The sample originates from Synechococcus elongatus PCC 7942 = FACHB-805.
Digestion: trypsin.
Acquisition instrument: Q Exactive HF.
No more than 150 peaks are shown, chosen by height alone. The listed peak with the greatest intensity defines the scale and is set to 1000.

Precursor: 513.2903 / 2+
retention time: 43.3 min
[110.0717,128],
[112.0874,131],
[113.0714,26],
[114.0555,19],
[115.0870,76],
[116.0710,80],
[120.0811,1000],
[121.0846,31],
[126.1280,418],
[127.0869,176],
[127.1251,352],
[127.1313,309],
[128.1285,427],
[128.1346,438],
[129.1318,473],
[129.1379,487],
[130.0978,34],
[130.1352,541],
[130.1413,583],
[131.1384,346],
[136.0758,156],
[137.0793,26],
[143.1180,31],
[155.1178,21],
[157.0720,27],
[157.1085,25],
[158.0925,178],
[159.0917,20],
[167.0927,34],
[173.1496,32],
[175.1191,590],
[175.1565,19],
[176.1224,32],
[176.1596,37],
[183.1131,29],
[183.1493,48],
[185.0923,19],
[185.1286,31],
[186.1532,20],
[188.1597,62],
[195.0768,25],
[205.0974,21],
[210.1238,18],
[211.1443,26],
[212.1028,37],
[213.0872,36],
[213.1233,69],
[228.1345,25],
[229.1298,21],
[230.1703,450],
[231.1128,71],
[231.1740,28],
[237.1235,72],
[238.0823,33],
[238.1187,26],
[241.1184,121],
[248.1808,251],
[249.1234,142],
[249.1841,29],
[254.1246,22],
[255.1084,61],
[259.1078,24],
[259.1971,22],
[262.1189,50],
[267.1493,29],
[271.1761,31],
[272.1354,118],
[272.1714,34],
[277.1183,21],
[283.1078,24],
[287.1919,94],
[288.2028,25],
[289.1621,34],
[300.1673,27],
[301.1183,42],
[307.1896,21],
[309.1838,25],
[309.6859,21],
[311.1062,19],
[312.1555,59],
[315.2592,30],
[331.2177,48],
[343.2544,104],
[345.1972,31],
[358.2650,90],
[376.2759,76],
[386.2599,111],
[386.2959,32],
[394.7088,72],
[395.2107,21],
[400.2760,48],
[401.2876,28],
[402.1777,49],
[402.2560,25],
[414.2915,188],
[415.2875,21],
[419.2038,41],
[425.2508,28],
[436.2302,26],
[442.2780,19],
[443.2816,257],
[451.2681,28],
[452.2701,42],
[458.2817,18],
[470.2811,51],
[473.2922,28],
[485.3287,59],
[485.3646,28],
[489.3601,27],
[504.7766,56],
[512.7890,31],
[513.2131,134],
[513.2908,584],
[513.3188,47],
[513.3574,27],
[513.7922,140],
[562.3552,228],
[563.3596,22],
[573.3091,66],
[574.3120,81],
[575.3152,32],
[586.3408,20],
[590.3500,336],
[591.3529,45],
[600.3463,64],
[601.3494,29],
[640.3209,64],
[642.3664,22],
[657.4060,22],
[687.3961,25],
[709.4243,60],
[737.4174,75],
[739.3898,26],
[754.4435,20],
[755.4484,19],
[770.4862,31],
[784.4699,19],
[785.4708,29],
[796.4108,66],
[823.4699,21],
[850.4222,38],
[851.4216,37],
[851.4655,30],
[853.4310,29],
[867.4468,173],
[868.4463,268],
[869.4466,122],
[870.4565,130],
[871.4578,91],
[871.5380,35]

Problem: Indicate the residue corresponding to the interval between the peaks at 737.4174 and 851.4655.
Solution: The separation is 114.0481, consistent with asparagine (N) at residue mass 114.0429.

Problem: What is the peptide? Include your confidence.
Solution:
1. (tmt)-GVGFFNR, confident, 99%

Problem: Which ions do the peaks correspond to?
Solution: [(112.0874, "R-NH3 immonium"), (120.0811, "F immonium"), (121.0846, "F immonium iso1"), (126.1280, "reporter ion"), (127.1251, "reporter ion"), (127.1313, "reporter ion"), (128.1285, "reporter ion"), (128.1346, "reporter ion"), (129.1318, "reporter ion"), (129.1379, "reporter ion"), (130.1352, "reporter ion"), (130.1413, "reporter ion"), (131.1384, "reporter ion"), (157.1085, "y1-H2O"), (158.0925, "y1-NH3"), (175.1191, "y1"), (176.1224, "y1 iso1"), (230.1703, "intact tag"), (231.1740, "intact tag iso1"), (259.1971, "a1"), (272.1354, "y2-NH3"), (287.1919, "b1"), (289.1621, "y2"), (358.2650, "a2"), (386.2599, "b2"), (415.2875, "a3"), (419.2038, "y3-NH3"), (436.2302, "y3"), (443.2816, "b3"), (504.7766, "precursor-NH3++"), (513.2908, "precursor++"), (513.7922, "precursor++ iso1"), (562.3552, "a4"), (563.3596, "a4 iso1"), (590.3500, "b4"), (591.3529, "b4 iso1"), (640.3209, "y5"), (709.4243, "a5"), (737.4174, "b5"), (739.3898, "y6"), (823.4699, "a6"), (851.4655, "b6")]

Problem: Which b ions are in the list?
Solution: b1, b2, b3, b4, b5 and b6.

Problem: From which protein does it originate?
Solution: ATPase (Synpcc7942_0255, Q31RN2), residues 168 to 174 (not unique: other genes encoding it, 1).

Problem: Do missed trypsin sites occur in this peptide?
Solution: No missed sites.

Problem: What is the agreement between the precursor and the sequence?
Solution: The calculated m/z is 513.2901, so the error is +0.3 ppm.